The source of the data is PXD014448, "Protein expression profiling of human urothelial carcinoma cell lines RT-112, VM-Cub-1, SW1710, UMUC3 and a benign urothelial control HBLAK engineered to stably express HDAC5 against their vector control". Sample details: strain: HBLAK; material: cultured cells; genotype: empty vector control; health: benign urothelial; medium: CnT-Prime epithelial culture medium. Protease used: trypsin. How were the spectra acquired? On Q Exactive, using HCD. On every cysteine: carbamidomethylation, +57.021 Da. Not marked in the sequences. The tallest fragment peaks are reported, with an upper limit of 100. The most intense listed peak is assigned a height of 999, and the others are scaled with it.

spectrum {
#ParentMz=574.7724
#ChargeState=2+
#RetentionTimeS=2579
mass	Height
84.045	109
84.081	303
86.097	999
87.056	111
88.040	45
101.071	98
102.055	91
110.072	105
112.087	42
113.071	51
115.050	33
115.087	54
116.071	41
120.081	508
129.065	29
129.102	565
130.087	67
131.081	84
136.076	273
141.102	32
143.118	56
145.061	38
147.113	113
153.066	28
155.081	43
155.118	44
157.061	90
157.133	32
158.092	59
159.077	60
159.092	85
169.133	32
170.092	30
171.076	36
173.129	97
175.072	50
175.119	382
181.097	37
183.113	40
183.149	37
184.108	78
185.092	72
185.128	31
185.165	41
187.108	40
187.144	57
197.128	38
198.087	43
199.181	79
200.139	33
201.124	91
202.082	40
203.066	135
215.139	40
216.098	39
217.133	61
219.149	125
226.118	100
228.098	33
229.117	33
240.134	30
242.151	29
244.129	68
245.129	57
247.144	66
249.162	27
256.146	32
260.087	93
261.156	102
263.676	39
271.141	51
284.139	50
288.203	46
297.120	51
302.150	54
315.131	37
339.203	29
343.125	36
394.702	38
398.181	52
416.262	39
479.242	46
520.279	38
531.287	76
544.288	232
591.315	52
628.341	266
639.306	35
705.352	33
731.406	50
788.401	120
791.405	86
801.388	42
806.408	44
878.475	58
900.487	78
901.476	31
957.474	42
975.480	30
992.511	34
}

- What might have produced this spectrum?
  SDGTPFPWNK (firm)

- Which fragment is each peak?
  immonium K-NH3 at 84.08, immonium N at 87.06, immonium D at 88.04, immonium F at 120.08, y1-H2O at 129.10, y1-NH3 at 130.09, y1 at 147.11, immonium W at 159.09, a2 at 175.07, b2 at 203.07, y2-NH3 at 244.13, b3 at 260.09, y2 at 261.16, b4-H2O at 343.13, y4 at 544.29, y6 at 788.40

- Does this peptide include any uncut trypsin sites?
  No.

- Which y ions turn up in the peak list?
  y1, y2, y4 and y6.